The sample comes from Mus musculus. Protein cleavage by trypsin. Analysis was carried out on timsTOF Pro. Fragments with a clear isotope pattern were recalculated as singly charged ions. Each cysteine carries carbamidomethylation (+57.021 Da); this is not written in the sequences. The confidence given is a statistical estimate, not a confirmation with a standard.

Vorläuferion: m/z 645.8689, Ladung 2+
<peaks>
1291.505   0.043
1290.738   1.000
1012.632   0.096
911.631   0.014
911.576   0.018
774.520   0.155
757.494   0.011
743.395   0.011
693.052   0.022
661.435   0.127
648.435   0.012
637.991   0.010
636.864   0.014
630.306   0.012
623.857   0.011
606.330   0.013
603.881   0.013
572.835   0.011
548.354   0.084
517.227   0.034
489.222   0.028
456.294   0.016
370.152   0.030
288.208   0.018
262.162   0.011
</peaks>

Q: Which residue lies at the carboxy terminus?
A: Arginine (R)

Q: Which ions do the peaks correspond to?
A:
m/z 288.208: y2
m/z 548.354: y4
m/z 661.435: y5
m/z 774.520: y6
m/z 911.576: y7
m/z 456.294: y7^2
m/z 1012.632: y8
m/z 517.227: b4
m/z 630.306: b5
m/z 743.395: b6
m/z 757.494: y6-NH3
m/z 636.864: prec-H2O^2
m/z 1290.738: prec
m/z 370.152: internal MTH

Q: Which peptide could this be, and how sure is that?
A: FMTHLILFLR
How sure: 99%

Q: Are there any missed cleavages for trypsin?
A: Missed cleavages: none.

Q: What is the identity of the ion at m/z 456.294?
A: m/z 456.294 is labelled y7^2, which refers to the last 7 residues (HLILFLR), charge 2+.